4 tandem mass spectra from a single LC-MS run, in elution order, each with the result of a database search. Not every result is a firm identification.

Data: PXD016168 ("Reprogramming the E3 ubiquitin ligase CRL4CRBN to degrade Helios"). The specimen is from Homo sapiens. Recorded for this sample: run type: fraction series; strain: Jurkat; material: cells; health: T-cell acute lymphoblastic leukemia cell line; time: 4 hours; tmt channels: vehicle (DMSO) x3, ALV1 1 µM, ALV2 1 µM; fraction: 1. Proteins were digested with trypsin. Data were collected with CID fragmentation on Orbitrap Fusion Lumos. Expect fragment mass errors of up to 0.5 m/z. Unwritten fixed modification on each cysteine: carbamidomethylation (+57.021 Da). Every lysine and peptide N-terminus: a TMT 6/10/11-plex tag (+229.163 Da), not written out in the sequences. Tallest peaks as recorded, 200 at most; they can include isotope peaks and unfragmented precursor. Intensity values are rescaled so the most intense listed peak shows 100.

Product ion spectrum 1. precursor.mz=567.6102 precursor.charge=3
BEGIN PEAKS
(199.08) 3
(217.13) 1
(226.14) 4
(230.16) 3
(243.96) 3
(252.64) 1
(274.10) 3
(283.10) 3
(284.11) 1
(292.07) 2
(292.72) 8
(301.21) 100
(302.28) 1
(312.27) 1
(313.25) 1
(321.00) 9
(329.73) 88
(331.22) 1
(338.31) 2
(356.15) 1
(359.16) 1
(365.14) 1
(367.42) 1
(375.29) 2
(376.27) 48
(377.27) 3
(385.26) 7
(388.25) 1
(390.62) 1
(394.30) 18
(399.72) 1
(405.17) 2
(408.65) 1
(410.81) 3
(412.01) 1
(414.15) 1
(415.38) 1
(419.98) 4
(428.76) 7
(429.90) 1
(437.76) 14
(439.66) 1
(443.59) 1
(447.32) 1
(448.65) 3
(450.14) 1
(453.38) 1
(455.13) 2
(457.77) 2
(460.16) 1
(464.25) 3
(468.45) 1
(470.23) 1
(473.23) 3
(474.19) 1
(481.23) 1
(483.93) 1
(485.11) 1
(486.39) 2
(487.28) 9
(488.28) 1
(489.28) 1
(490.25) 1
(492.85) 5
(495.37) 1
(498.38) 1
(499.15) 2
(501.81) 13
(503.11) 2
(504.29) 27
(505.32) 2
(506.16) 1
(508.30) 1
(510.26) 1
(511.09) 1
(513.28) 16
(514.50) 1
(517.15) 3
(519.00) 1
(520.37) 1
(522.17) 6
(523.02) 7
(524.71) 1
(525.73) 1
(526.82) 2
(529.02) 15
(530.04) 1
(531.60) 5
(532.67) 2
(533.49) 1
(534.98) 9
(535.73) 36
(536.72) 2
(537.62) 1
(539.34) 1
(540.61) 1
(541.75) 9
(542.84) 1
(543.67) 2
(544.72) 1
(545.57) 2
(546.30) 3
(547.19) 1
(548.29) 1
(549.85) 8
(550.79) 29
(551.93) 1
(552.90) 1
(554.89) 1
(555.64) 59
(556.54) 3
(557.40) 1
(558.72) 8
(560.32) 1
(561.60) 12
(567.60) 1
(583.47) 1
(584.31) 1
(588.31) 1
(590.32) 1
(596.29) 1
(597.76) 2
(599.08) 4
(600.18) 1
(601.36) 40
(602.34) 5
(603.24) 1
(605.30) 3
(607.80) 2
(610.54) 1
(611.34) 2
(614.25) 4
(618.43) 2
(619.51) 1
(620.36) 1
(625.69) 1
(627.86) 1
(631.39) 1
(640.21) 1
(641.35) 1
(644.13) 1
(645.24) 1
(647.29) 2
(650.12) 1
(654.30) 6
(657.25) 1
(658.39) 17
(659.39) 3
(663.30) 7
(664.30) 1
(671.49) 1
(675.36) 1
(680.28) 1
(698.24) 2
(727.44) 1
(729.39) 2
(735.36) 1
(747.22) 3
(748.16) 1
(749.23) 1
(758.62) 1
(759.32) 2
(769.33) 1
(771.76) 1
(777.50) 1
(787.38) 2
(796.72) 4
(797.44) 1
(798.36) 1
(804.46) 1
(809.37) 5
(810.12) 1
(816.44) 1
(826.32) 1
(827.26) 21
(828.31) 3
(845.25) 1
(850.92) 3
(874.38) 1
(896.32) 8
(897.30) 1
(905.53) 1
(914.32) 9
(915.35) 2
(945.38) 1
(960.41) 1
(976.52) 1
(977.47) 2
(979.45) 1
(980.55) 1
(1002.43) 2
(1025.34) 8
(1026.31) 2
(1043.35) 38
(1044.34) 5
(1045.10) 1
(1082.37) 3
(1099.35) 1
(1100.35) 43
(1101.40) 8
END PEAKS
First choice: VS[+79.9663]DSESEGPQK
Reliability: likely, 75%
Other possibilities: VSDS[+79.9663]ESEGPQK, long shot, 15%
Too few site-determining ions to place the modification firmly.
Protein match: Protein IWS1 homolog (IWS1, Q96ST2)
Measured neutral mass: 1699.809 Da
Matched peaks, assuming the first:
301.21  a1
329.73  y4 2+
376.27  y1
1100.35  b8
601.36  y3
1043.35  b7
550.79  b8 2+
504.29  y2
827.26  b5
394.30  y5 2+
658.39  y4
513.28  b3-H3PO4 or b7-H2O 2+
437.76  y6 2+
501.81  b8-H3PO4 2+
561.60  p-H2O 3+
541.75  b8-H2O 2+
914.32  b6
534.98  p-H3PO4 3+
487.28  y2-NH3
1101.40  b8 isotope
1025.34  b7-H2O
896.32  b6-H2O
663.30  b10 2+
522.17  b7 2+
1044.34  b7 isotope
602.34  y3 isotope
614.25  b10-H3PO4 2+
1082.37  b8-H2O
828.31  b5 isotope
473.23  b7-H3PO4 2+
377.27  y1 isotope
659.39  y4 isotope
698.24  b4
505.32  y2 isotope
611.34  b3
1002.43  b8-H3PO4
729.39  b5-H3PO4
1026.31  b7-H2O isotope
915.35  b6 isotope
488.28  y2-NH3 isotope
897.30  b6-H2O isotope

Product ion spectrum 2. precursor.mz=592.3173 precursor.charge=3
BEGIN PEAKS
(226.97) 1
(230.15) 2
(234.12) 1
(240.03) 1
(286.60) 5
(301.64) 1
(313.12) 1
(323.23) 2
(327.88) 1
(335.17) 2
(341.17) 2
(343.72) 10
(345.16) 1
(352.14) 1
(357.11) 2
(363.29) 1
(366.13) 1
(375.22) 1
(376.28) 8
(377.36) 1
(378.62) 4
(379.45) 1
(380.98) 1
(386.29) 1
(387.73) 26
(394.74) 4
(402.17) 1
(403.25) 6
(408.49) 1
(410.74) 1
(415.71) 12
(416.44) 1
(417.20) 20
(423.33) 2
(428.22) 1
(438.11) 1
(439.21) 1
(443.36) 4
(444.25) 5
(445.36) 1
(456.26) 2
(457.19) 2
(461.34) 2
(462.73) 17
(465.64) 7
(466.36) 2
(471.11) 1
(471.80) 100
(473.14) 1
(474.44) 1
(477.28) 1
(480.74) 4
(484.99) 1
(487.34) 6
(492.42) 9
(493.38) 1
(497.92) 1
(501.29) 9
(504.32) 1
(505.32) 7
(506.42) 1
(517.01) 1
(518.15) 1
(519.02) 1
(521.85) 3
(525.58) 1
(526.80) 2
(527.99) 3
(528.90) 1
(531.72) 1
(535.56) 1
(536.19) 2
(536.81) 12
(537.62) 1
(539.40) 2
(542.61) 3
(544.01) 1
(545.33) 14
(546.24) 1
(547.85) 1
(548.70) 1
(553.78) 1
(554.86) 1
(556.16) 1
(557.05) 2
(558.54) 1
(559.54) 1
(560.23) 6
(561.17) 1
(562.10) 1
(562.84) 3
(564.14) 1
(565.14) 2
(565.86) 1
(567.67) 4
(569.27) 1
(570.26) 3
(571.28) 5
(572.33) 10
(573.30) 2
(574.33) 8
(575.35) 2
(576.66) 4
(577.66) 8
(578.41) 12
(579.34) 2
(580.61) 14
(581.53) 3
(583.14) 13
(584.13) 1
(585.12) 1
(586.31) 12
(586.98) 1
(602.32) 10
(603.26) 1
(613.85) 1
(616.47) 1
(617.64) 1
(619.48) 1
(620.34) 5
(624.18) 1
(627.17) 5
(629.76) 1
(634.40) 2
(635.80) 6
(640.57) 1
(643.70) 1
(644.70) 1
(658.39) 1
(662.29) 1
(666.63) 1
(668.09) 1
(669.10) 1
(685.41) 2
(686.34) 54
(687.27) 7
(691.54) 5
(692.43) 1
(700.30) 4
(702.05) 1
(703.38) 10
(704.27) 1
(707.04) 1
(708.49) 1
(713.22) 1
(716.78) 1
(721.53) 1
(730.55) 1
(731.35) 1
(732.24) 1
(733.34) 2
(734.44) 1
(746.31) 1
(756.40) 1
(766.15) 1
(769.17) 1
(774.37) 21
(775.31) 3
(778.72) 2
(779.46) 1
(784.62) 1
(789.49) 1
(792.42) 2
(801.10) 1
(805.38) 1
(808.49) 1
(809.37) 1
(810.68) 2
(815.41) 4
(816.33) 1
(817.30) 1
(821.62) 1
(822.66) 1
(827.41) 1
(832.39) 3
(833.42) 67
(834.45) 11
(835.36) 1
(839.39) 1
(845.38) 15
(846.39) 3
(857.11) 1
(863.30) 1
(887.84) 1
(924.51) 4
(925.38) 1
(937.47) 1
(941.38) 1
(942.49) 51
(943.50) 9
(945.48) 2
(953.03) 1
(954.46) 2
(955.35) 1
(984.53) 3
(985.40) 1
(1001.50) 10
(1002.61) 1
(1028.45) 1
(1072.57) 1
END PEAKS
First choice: DVQNFPAAT[-18.0106]DEK
Reliability: likely, 80%
Other possibilities: DVQNFPAATD[-18.0106]EK, long shot, 10%
Too few site-determining ions to place the modification firmly.
Protein match: Protein diaphanous homolog 1 (DIAPH1, O60610)
Measured neutral mass: 1773.930 Da
Matched peaks, assuming the first:
471.80  y7 2+
833.42  b5
686.34  b4
942.49  y7
387.73  y5 2+
774.37  y5
417.20  b5 2+
462.73  y7-H2O 2+
845.38  y6
545.33  y8 2+
586.31  p-H2O 3+
578.41  b9 2+
834.45  b5 isotope
572.33  b3
1001.50  b7
703.38  y4
602.32  y9 2+ or y3-H2O
492.42  b7-H2O 2+
501.29  b7 2+
943.50  y7 isotope
376.28  y1
687.27  b4 isotope
505.32  y2
487.34  y2-H2O
635.80  b10 2+
620.34  y3
444.25  b2
924.51  y7-H2O
700.30  b11 2+
815.41  b5-H2O
846.39  y6 isotope
775.31  y5 isotope
685.41  y4-H2O
573.30  b3 isotope
704.27  y4 isotope
1002.61  b7 isotope
506.42  y2 isotope
816.33  b5-H2O isotope
925.38  y7-H2O isotope
377.36  y1 isotope
445.36  b2 isotope

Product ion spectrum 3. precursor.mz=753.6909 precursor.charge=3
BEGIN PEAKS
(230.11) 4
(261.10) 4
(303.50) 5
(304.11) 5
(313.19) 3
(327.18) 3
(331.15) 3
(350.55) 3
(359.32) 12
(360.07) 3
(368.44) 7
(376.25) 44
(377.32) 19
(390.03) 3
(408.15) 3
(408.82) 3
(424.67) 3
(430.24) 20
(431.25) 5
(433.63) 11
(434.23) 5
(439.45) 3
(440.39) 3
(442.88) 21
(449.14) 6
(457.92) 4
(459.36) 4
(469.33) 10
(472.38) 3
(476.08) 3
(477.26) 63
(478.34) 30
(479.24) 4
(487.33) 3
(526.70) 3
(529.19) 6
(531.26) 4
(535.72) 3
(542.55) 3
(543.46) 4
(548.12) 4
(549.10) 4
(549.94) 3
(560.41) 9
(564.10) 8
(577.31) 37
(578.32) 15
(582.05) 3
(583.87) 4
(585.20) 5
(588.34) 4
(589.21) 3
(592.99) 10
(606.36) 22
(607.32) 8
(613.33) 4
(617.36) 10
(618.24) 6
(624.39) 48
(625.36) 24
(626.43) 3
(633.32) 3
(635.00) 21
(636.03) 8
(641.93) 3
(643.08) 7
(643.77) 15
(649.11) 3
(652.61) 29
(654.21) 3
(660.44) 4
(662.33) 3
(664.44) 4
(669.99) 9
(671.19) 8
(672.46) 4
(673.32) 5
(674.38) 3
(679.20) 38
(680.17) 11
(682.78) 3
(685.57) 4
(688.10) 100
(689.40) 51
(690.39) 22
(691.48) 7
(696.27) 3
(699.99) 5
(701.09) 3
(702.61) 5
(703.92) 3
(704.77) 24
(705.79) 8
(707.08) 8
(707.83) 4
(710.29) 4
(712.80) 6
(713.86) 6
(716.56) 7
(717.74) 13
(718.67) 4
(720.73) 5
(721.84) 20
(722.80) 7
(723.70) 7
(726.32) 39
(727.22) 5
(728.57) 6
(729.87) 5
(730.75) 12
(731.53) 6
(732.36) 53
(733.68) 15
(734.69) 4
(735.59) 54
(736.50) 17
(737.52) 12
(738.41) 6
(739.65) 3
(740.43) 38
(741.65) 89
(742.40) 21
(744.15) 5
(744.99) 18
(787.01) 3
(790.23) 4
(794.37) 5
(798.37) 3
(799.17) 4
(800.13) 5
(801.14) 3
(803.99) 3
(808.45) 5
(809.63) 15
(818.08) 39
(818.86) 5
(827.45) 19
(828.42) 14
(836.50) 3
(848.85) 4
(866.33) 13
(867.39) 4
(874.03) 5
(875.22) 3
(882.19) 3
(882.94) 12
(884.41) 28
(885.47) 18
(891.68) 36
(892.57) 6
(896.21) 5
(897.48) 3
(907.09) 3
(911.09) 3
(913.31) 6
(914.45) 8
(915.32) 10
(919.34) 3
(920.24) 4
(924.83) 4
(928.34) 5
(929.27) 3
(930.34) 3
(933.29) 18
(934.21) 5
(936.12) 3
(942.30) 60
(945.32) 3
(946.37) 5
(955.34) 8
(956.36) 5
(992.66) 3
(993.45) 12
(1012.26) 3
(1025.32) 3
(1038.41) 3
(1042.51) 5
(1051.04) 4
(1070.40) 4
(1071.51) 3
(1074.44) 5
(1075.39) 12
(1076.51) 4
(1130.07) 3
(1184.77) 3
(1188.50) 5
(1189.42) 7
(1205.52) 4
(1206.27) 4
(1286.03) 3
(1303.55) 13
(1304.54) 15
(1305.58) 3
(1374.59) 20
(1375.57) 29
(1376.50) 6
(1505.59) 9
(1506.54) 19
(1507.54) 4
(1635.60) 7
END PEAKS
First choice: TVFYSSCNDAMEM[+15.9949]TK with an M+1 precursor
Reliability: very likely, 90%
Other possibilities: TVFYSSCN[+0.9840]DAMEM[+15.9949]TK, long shot, 10%
A deamidated peptide is hard to tell from a heavier isotope of the unmodified one.
Elemental formula: C90[13C]8H154N20[15N]2O32S3
Intensity explained: 37%
Bond coverage: 14 of 14
Protein match: Outer kinetochore KNL1 complex subunit KNL1 (KNL1, Q8NG31)
Measured neutral mass: 2258.051 Da (M+1 peak)
Matched peaks, assuming the first:
688.10  b10 2+
477.26  y2
942.30  b14 2+
624.39  y3
376.25  y1
818.08  b12 2+
740.43  b4
577.31  b3
891.68  b13 2+
652.61  b9 2+
884.41  y5
625.36  y3 isotope
606.36  y3-H2O
442.88  y5 2+
1374.59  b10
430.24  b2
827.45  b5
885.47  y5 isotope
578.32  b3 isotope
1303.55  b9
866.33  y5-H2O
359.32  y1-NH3
915.32  y13 2+
592.99  y8 2+
1505.59  b11
914.45  b6
955.34  y6 or y14-H2O 2+
1188.50  b8
431.25  b2 isotope
1074.44  b7
1070.40  y7
331.15  b1
1071.51  y7 isotope

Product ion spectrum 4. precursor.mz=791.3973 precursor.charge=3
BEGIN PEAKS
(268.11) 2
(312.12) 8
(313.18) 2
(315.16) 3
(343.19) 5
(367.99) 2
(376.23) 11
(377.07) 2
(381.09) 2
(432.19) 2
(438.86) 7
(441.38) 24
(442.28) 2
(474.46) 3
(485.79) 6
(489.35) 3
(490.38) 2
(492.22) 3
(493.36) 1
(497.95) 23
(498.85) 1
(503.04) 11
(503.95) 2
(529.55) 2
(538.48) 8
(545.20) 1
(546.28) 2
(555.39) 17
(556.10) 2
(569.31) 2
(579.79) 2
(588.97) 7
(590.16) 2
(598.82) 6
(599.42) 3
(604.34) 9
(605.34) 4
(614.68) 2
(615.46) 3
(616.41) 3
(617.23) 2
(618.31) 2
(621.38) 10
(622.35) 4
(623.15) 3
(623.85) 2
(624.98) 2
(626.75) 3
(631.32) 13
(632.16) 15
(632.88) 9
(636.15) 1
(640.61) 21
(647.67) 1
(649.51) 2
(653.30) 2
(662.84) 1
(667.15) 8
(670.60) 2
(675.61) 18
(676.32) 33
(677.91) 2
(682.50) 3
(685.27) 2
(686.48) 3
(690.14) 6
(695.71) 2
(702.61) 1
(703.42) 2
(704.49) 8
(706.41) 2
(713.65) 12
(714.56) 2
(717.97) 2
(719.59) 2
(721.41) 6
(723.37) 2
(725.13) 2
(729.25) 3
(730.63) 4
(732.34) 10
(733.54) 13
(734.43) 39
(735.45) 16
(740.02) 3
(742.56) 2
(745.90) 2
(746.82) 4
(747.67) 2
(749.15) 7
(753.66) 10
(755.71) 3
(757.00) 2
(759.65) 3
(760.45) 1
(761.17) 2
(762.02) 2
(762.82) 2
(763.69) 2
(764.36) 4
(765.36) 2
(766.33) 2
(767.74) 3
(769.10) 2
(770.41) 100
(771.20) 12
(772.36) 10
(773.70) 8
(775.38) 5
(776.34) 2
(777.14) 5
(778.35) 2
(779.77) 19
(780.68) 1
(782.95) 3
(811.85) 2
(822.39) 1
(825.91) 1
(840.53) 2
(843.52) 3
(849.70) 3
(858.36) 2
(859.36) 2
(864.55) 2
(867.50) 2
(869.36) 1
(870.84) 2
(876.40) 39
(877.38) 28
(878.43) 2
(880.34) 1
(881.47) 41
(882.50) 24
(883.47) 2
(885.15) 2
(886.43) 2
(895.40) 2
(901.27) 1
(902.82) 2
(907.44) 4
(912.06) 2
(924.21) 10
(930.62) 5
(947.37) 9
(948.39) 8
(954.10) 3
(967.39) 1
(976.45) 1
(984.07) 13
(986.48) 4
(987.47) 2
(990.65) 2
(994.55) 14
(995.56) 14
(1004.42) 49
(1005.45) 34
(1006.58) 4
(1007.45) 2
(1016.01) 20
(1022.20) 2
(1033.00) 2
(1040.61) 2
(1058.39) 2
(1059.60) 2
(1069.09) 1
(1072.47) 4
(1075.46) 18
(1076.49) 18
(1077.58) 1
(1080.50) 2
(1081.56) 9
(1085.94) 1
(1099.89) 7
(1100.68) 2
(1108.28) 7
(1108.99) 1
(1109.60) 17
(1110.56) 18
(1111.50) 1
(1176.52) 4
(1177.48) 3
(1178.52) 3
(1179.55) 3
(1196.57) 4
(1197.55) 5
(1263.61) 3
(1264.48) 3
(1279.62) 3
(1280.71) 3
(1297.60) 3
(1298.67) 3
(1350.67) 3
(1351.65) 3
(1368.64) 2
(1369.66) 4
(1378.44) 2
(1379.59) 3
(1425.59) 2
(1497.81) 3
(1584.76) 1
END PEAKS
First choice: YVELFLN[+0.9840]STAGASGGAYEHR
Reliability: near certain, 98%
Elemental formula: C103[13C]4H159N26[15N]O34
Intensity explained: 43%
Bond coverage: 13 of 19
Protein match: Heterogeneous nuclear ribonucleoprotein H (HNRNPH1, P31943)
Measured neutral mass: 2371.170 Da
Matched peaks:
1004.42  y10
881.47  b5
734.43  b4
876.40  y8
1005.45  y10 isotope
676.32  b10-H2O 2+
877.38  y8 isotope
882.50  b5 isotope
441.38  b5 2+ or y3
497.95  y15 3+ or b6 2+
1075.46  y11
1109.60  b7
555.39  b7 2+
735.45  b4 isotope
632.16  y13 2+
994.55  b6
713.65  b11 2+
503.04  y10 2+
732.34  y6
621.38  b3
604.34  y4
947.37  y9
1081.56  a7
538.48  y11 2+
312.12  y2
1176.52  y12
1196.57  b8
622.35  b3 isotope
605.34  y4 isotope
1263.61  y13
1177.48  y12 isotope
1350.67  b10-H2O
1279.62  b9-H2O
1297.60  b9
1298.67  b9 isotope
858.36  y8-H2O